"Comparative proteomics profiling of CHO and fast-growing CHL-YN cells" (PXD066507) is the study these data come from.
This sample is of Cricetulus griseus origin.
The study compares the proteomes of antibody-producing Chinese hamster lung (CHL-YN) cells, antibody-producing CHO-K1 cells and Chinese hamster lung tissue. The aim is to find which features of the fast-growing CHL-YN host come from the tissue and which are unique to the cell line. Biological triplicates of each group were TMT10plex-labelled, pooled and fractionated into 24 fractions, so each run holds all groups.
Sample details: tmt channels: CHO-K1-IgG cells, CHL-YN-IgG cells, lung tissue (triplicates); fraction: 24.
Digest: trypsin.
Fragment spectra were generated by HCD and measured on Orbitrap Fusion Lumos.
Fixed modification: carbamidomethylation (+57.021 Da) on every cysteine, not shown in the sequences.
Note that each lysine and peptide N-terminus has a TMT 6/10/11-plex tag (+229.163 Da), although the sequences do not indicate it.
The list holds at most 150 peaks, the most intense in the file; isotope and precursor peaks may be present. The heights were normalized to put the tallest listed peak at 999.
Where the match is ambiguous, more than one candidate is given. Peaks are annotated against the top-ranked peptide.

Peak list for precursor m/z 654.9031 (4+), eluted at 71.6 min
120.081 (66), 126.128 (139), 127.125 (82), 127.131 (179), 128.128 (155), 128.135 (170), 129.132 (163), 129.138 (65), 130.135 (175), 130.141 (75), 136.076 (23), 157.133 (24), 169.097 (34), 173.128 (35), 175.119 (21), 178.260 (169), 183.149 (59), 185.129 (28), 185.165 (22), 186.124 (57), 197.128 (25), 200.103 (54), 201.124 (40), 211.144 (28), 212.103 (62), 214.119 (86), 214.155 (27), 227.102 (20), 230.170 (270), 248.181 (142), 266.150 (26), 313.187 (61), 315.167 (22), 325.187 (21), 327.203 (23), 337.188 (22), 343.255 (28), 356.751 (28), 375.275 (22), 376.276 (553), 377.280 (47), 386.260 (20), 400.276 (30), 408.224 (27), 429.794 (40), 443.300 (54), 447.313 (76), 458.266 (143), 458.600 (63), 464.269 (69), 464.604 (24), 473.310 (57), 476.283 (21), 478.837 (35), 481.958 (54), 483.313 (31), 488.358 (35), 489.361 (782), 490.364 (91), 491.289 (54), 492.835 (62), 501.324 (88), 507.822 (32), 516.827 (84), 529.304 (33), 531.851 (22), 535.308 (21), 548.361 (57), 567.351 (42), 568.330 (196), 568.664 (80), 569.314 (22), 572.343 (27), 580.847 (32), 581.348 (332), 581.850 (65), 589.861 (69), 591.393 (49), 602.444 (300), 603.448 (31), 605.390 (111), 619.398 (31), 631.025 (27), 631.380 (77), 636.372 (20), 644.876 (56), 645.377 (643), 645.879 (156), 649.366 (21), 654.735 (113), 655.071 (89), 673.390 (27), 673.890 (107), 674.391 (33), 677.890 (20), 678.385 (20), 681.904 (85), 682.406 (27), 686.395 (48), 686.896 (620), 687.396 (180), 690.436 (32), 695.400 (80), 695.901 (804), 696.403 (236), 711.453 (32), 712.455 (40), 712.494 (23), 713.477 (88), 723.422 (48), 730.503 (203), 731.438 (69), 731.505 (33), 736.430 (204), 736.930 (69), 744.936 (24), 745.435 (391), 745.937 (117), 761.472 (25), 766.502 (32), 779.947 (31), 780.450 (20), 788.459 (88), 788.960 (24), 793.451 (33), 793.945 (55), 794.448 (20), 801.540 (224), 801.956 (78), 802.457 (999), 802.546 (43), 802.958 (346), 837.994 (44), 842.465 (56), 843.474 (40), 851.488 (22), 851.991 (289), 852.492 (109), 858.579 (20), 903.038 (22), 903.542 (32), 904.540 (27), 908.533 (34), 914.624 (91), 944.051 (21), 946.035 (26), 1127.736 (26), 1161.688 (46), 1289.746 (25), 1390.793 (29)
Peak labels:
| m/z | ion |
|---|---|
| 376.276 | y1 +K |
| 489.361 | y2 +L |
| 602.444 | y3 +I |
| 730.503 | y4 +Q |
| 801.540 | y5 +A |
| 914.624 | y6 +L |
| 1127.736 | y8 +NV |
| 858.579 | b4 |
| 429.794 | b4++ |
| 473.310 | b5++ +S |
| 516.827 | b6++ +S |
| 1161.688 | b7 +E |
| 581.348 | b7++ |
| 1289.746 | b8 +Q |
| 645.377 | b8++ |
| 1390.793 | b9 +T |
| 695.901 | b9++ |
| 745.435 | b10++ +V |
| 802.457 | b11++ +N |
| 851.991 | b12++ +V |
| 908.533 | b13++ +L |
| 944.051 | b14++ +A |
| 712.494 | y4-H2O |
| 713.477 | y4-NH3 |
| 605.390 | y9-NH3++ |
| 507.822 | b6-H2O++ |
| 572.343 | b7-H2O++ |
| 636.372 | b8-H2O++ |
| 686.896 | b9-H2O++ |
| 736.430 | b10-H2O++ |
| 793.451 | b11-H2O++ |
| 793.945 | b11-NH3++ |
| 157.133 | int. LA-CO |
| 173.128 | int. LS-CO |
| 185.129 | int. LA |
| 186.124 | int. VN-CO |
| 200.103 | int. AQ |
| 201.124 | int. LS |
| 214.119 | int. VN |
| 313.187 | int. VNV |
| 315.167 | int. TVN |
| 327.203 | int. NVL |
| 230.170 | tag ion |
| 126.128 | reporter |
| 127.125 | reporter |
| 127.131 | reporter |
| 128.128 | reporter |
| 128.135 | reporter |
| 129.132 | reporter |
| 129.138 | reporter |
| 130.135 | reporter |
| 130.141 | reporter |
| 377.280 | y1 isotope |
| 490.364 | y2 isotope |
| 581.850 | b7++ isotope |
| 603.448 | y3 isotope |
| 645.879 | b8++ isotope |
| 687.396 | b9-H2O++ isotope |
| 696.403 | b9++ isotope |
| 731.505 | y4 isotope |
| 736.930 | b10-H2O++ isotope |
| 745.937 | b10++ isotope |
| 794.448 | b11-NH3++ isotope |
| 802.546 | y5 isotope |
| 802.958 | b11++ isotope |
| 852.492 | b12++ isotope |
Sequence: KTGLSSEQTVNVLAQILK (near certain, 99%)
PTMs: only the fixed ones
Formula: C108[13C]12H209N26[15N]3O34
Precursor error: +0.1 ppm
Intensity explained: 73%
Protein match: Transcription initiation factor IIF subunit alpha (Gtf2f1, A0A8C2LLC1)
Species: Cricetulus griseus
Measured neutral mass: 2615.583 Da